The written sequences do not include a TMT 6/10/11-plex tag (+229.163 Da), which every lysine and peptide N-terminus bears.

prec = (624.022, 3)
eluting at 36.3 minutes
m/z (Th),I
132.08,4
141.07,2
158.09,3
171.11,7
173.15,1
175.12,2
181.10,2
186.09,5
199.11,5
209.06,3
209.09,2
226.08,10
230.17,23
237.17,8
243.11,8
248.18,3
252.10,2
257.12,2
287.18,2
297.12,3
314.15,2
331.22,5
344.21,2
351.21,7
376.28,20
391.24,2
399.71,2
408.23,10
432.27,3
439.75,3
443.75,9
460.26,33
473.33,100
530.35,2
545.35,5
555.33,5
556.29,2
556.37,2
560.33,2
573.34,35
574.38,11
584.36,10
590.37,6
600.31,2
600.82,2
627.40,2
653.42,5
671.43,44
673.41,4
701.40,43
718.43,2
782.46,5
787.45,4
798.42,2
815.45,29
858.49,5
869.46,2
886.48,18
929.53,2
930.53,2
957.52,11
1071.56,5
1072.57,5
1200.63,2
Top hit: TELQNAANQPTPK, probability 99%
Modifications: only the fixed ones
Monoisotopic mass: 1869.0362 Da
Organism: Drosophila melanogaster
Measured neutral mass: 1869.044 Da
Peak labels: 473.33 (y2), 671.43 (y4), 701.40 (b4), 573.34 (b3), 460.26 (b2), 815.45 (b5), 230.17 (intact tag), 376.28 (y1), 886.48 (b6), 574.38 (y3), 957.52 (b7), 237.17 (y2^2+), 243.11 (QN internal), 171.11 (PT-CO internal), 186.09 (NA internal), 1072.57 (b8 13C), 1071.56 (b8), 782.46 (y5-NH3), 331.22 (b1), 858.49 (a6), 545.35 (a3), 199.11 (PT internal), 555.33 (b3-H2O), 653.42 (y4-H2O), 673.41 (a4), 787.45 (a5), 432.27 (a2), 158.09 (NA-CO internal), 798.42 (b5-NH3), 391.24 (y5-H2O^2+), 556.37 (y3-H2O), 181.10 (PT-H2O internal), 869.46 (b6-NH3), 257.12 (NAA internal), 314.15 (QNA internal), 930.53 (a7 13C), 929.53 (a7)

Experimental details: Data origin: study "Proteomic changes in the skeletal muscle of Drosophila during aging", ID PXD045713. Sample: Drosophila melanogaster. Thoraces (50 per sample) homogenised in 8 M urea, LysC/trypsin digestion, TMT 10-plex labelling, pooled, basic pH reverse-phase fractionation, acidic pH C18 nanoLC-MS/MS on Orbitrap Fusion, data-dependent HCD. The sample: run type: fraction series; strain: w1118; material: thorax (skeletal muscle), male; mixed conditions: age 1 week and 8 weeks; fraction: 13. The peptides come from proteins digested with trypsin. Instrument = Orbitrap Fusion; fragmentation = HCD.